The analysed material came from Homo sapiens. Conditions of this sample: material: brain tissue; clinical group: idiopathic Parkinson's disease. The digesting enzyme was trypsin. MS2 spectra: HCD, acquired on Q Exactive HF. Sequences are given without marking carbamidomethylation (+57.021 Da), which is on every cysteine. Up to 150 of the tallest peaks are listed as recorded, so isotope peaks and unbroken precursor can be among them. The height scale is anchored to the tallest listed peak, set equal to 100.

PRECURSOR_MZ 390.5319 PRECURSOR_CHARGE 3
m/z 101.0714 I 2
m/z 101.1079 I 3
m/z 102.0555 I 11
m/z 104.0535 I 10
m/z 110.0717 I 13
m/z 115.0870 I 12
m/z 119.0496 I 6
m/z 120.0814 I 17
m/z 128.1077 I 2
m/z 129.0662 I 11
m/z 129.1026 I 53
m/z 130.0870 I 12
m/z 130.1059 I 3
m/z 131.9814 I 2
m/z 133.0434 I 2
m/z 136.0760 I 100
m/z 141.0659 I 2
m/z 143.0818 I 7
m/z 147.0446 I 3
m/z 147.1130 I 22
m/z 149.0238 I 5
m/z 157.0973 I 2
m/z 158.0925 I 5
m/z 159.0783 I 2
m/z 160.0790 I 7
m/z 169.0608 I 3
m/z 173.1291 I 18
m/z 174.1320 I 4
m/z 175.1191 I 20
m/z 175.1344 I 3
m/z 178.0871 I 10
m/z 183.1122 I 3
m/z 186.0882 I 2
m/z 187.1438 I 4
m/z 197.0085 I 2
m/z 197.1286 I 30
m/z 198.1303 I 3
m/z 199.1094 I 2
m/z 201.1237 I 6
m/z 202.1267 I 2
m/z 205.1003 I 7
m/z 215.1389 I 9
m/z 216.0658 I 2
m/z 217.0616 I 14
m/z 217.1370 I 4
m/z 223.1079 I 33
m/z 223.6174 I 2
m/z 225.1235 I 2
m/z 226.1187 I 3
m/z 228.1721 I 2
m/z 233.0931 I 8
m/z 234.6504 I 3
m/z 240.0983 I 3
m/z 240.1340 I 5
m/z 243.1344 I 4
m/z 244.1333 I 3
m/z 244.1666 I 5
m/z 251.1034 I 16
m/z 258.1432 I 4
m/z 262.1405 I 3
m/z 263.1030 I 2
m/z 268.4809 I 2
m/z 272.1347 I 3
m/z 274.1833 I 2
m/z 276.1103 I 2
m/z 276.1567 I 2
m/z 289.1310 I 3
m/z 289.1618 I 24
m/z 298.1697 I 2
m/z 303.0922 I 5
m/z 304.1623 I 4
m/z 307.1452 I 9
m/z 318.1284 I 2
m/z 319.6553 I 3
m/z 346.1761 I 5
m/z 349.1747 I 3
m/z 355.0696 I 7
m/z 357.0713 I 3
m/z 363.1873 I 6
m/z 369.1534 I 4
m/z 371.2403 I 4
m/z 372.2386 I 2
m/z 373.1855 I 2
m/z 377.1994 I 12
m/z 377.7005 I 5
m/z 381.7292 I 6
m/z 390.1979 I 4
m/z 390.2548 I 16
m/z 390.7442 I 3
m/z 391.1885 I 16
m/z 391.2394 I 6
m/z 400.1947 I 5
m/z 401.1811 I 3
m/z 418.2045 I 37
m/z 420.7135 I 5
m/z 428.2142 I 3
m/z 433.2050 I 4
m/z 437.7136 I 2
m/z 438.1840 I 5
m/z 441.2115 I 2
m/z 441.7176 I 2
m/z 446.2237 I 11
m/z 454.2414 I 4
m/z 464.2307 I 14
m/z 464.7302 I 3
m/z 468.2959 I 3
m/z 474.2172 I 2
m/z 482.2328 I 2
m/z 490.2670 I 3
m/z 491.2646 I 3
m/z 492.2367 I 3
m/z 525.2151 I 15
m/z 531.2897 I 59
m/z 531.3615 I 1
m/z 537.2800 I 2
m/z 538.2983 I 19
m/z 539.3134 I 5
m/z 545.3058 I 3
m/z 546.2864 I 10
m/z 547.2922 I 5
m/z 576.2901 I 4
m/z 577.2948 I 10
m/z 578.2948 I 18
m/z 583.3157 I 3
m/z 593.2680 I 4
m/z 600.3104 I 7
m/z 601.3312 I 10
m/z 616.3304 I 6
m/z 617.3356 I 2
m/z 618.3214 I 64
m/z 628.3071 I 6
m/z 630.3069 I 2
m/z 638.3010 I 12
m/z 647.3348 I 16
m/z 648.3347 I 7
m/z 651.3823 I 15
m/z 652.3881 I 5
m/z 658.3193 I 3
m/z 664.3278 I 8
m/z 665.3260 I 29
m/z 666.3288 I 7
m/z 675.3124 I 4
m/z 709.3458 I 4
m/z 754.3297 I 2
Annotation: {"129.1026": "y1-H2O", "147.1130": "y1", "464.2307": "y9^2", "110.0717": "Imm-H", "130.0870": "y1-NH3", "377.1994": "y7^2", "102.0555": "a1", "446.2237": "y4", "215.1389": "a2", "616.3304": "y6", "377.7005": "y7^2 13C", "420.7135": "y8^2", "593.2680": "b6-H2O", "243.1344": "b2", "262.1405": "y2", "464.7302": "y9^2 13C", "130.1059": "y1-H2O 13C", "428.2142": "y4-H2O", "101.1079": "Imm-K", "349.1747": "y3", "617.3356": "y6 13C", "223.6174": "y4^2", "225.1235": "b2-H2O"}
Leading candidate: EISSHGLPSDK (good)
Mods: none | Elemental formula: C49H80N14O19 | Calculated monoisotopic mass: 1168.5724 Da | Explained intensity: 17% | Bonds covered: 8 of 10 | Organism: Homo sapiens | Order taken from the database: E1-I2, G6-L7